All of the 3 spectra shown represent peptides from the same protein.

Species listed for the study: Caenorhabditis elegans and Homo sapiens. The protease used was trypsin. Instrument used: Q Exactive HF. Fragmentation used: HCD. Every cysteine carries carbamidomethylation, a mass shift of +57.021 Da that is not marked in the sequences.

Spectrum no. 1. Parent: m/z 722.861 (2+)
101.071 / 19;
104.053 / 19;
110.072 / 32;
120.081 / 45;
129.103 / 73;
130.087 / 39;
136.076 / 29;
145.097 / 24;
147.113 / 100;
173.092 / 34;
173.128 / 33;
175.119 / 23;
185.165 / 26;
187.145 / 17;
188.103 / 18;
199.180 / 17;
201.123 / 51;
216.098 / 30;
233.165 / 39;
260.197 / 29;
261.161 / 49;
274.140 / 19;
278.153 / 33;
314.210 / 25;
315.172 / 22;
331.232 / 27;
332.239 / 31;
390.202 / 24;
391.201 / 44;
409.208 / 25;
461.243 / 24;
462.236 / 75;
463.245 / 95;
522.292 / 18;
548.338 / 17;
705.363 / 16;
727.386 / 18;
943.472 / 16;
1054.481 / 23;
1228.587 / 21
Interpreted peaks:
ion	m/z
y1 +K	147.11
y2 +M	278.15
y6	705.36
y8 +HT	943.47
b2 +TA	173.09
b3 +T	274.14
b10	1054.48
y1-H2O	129.10
y1-NH3	130.09
a2	145.10
imm(M)	104.05
imm(H)	110.07
Best candidate: TATLDHTANELMK
Posterior probability: 99%

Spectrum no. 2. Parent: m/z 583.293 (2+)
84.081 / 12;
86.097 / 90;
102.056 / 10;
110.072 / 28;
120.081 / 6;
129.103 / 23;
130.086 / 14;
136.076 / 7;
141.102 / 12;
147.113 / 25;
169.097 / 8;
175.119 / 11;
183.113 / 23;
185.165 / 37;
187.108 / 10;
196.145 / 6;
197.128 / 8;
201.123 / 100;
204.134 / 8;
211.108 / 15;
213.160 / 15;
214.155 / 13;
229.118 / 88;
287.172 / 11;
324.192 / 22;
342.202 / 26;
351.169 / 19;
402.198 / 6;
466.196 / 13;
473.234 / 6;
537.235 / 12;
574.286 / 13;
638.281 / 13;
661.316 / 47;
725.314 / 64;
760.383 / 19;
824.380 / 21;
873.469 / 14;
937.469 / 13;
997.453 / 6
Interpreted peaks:
ion	m/z
y1 +K	147.11
y2 +G	204.13
y3 +M[Oxidation]	351.17
y4 +D	466.20
y5 +A	537.24
y6 +T	638.28
y7 +S	725.31
y8 +V	824.38
y9 +L	937.47
b2 +EV	229.12
b3 +L	342.20
y1-H2O	129.10
y1-NH3	130.09
y2-NH3	187.11
y3-CH4SO	287.17
y4-CH4SO	402.20
y5-CH4SO	473.23
y7-CH4SO	661.32
y8-CH4SO	760.38
y9-CH4SO	873.47
b2-H2O	211.11
b3-H2O	324.19
a1	102.06
a2	201.12
precursor-H2O++	574.29
int(VL-CO)	185.17
int(VL)	213.16
imm(K-NH3)	84.08
imm(L/I)	86.10
Best candidate: EVLVSTADM[Oxidation]GK
Posterior probability: 99%

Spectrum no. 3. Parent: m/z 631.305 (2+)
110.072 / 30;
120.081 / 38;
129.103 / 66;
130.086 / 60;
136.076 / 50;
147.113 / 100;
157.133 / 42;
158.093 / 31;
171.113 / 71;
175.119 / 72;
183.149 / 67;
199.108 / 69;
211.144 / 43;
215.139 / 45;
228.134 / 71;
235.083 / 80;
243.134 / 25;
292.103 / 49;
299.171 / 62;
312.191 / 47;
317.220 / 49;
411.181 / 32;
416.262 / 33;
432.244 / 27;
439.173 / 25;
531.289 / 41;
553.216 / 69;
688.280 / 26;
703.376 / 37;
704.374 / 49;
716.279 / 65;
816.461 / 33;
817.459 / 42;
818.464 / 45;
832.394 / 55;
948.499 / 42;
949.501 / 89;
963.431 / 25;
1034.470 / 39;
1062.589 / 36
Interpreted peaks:
ion	m/z
y1 +R	175.12
y4 +NLE	531.29
y6 +WD	832.39
y7 +M	963.43
y8 +A	1034.47
b2 +IN	228.13
b3 +A	299.17
y1-NH3	158.09
Best candidate: INAMWDNLER
Posterior probability: 99%
Likely also present: TPIMLATDVAAR (2+), giving b2 199.11, b3 312.19, y4 416.26, y7 703.38, y8 816.46

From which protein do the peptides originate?
Spectrin beta chain (sma-1, G5EFW3, Caenorhabditis elegans).